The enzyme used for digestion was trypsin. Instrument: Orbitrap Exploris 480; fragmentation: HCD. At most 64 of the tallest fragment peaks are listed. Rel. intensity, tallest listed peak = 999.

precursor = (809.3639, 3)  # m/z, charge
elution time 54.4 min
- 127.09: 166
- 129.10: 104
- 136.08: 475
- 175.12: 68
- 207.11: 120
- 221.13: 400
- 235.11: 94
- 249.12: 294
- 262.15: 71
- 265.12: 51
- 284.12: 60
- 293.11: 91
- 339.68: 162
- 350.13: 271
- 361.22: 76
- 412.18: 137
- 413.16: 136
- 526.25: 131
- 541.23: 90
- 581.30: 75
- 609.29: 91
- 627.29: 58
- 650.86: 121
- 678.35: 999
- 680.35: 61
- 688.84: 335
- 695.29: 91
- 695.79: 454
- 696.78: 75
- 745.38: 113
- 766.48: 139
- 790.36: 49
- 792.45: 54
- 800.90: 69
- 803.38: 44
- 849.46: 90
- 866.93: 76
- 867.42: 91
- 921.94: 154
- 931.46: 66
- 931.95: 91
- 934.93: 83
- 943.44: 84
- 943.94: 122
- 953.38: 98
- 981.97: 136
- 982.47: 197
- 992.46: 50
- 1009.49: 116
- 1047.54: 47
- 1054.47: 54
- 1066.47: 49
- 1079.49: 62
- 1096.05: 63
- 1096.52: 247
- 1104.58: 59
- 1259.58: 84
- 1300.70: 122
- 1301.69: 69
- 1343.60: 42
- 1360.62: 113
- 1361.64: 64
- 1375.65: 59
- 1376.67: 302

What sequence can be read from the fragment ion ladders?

From precursor m/z 809.3639 and charge 3+, the neutral mass comes to 2425.070 Da.

y ladder, read from the C-terminal end, beginning with water plus a proton (19.018):
y1 175.12: +156.10 = R
y2 262.15: +87.03 = S
y3 361.22: +99.07 = V
y5 581.30: +220.08 = a gap consistent with G + Y
y6 678.35: +97.05 = P
y7 849.46: +171.11 = K(+43.01)
y8 1009.49: +160.03 = C(+57.02)
y9 1096.52: +87.03 = S
y10 1259.58: +163.06 = Y
y11 1360.62: +101.04 = T
Subtract the last y ion from the whole peptide (MH+): 1065.46 = an unassigned stretch

b fragments, read from the N-terminus, starting with one proton (1.007):
b2 249.12: +248.11 = a gap consistent with F + T
b3 412.18: +163.06 = Y
b4 541.23: +129.05 = E
b 953.38: +412.15 = an unassigned stretch
b 1066.47: +113.09 = L/I

Partial sequence: [gap 248.11]YE[gap 412.15]LTYSC(+57.02)K(+43.01)P[gap 220.08]VSR. I and L are not distinguished.

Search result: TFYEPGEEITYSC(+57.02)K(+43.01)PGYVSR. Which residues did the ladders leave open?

TF accounts for the 248.11 gap (calc. 248.116).
PGEE accounts for the 412.15 gap (calc. 412.159).
GY accounts for the 220.08 gap (calc. 220.085).
Calculated mass 2425.090 Da; observed 2425.070 Da.

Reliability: good
What each peak is:
678.35,y6
136.08,imm. Y
221.13,a2
249.12,b2
1096.52,y9
339.68,y6^2+
412.18,b3
413.16,internal EPGE
526.25,internal PGEEI
943.94,y16^2+ iso1
1009.49,y8
1360.62,y11
953.38,b8
293.11,internal YE
541.23,b4
849.46,y7
1259.58,y10
943.44,y16^2+
934.93,y16-NH3^2+
361.22,y3
581.30,y5
262.15,y2
175.12,y1
1079.49,y9-NH3
284.12,internal EPG
627.29,internal PGEEIT
265.12,internal TY
992.46,y8-NH3
1066.47,b9
1343.60,y11-NH3